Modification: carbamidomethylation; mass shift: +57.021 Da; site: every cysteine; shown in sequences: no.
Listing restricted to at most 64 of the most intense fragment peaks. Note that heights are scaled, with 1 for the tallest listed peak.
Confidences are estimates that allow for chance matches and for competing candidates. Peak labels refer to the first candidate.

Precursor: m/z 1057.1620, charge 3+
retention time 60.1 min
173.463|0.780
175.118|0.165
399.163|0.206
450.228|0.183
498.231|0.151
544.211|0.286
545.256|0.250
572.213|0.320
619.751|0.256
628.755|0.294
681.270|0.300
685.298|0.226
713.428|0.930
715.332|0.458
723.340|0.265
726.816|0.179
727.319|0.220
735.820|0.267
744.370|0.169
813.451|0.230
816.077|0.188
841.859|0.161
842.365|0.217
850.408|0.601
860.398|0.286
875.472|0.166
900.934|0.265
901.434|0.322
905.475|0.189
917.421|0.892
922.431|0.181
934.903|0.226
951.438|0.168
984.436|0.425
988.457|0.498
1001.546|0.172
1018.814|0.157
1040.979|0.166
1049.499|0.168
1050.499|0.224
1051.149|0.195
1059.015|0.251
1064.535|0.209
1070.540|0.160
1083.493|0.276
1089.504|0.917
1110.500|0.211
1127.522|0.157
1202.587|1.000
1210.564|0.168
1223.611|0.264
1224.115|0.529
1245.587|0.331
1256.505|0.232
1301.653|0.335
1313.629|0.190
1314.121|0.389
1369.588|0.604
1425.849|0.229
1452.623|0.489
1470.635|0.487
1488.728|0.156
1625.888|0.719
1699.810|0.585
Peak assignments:
| m/z | ion |
|---|---|
| 175.118 | y1 |
| 450.228 | y4 |
| 723.340 | y6 |
| 860.398 | y7 |
| 917.421 | y8 |
| 988.457 | y9 |
| 1089.504 | y10 |
| 545.256 | y10^2 |
| 1202.587 | y11 |
| 1301.653 | y12 |
| 744.370 | y13^2 |
| 1699.810 | y15 |
| 850.408 | y15^2 |
| 900.934 | y16^2 |
| 1313.629 | y24^2 |
| 1018.814 | y28^3 |
| 544.211 | b5 |
| 681.270 | b6 |
| 572.213 | b11^2 |
| 1256.505 | b12 |
| 628.755 | b12^2 |
| 1369.588 | b13 |
| 685.298 | b13^2 |
| 1470.635 | b14 |
| 735.820 | b14^2 |
| 841.859 | b16^2 |
| 934.903 | b17^2 |
| 984.436 | b18^2 |
| 1040.979 | b19^2 |
| 619.751 | b12-H2O^2 |
| 1452.623 | b14-H2O |
| 726.816 | b14-H2O^2 |
| 1051.149 | parent-H2O^3 |
| 399.163 | internal PDW |
| 498.231 | internal PDWV |
| 727.319 | b14-H2O^2 isotope |
| 842.365 | b16^2 isotope |
| 901.434 | y16^2 isotope |
| 1314.121 | y24^2 isotope |
Possible peptides:
1. DGSFHHTCGGSLITPDWVLTAGHCISTSR (confident)
Calculated mass: 3168.4506 Da | Cleavages seen: 17 of 28 | Stretches of unproven order: G2-H5, T7-S11, P15-D16, C24-I25, S26-S28

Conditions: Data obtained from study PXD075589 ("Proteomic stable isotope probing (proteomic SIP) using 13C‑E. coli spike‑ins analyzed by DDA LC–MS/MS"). Enzymatic digestion was performed using trypsin. Fragment spectra were generated by HCD and measured on Orbitrap Fusion.